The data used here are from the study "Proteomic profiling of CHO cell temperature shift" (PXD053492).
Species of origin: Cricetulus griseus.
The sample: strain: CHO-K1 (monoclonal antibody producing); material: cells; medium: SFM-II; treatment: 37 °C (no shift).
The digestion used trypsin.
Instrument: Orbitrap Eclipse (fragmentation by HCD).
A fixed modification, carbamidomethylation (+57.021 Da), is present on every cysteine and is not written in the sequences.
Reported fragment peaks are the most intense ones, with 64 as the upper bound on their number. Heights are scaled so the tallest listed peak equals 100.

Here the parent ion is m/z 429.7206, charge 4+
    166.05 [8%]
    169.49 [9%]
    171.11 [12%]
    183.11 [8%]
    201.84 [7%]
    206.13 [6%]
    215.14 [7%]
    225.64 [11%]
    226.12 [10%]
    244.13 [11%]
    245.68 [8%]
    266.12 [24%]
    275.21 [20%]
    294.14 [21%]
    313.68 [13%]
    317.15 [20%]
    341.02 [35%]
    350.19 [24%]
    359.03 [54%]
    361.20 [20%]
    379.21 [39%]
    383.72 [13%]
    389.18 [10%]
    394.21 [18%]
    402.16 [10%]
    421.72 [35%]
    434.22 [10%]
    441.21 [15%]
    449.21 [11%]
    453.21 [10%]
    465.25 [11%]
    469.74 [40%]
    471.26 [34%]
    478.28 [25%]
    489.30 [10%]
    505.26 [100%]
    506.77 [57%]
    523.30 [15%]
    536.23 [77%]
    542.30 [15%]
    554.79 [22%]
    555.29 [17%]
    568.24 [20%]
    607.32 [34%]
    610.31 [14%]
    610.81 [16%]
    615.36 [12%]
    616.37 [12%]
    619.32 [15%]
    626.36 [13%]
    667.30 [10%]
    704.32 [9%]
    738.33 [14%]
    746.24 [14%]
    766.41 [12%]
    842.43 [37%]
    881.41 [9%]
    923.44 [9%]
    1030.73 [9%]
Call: DKYEPAAVSEHVDKK
Confidence: near certain
Chemical formula: C75H118N20O26 | Theoretical neutral mass: 1714.8526 Da | Precursor mass error: +0.4 ppm | Organism: Cricetulus griseus | Residues whose order the peaks leave open: D1-K2, Y3-E4, S9-E10, V12-D13
Peaks accounted for: y2 (275.21) | y4 (489.30) | y5 (626.36) | y5²⁺ (313.68) | y7 (842.43) | y7²⁺ (421.72) | y8²⁺ (471.26) | y9²⁺ (506.77) | y10²⁺ (542.30) | y11³⁺ (394.21) | b2 (244.13) | b4 (536.23) | b5²⁺ (317.15) | b6 (704.32) | b2-H2O (226.12) | b3-H2O (389.18) | internal-VSEH (453.21)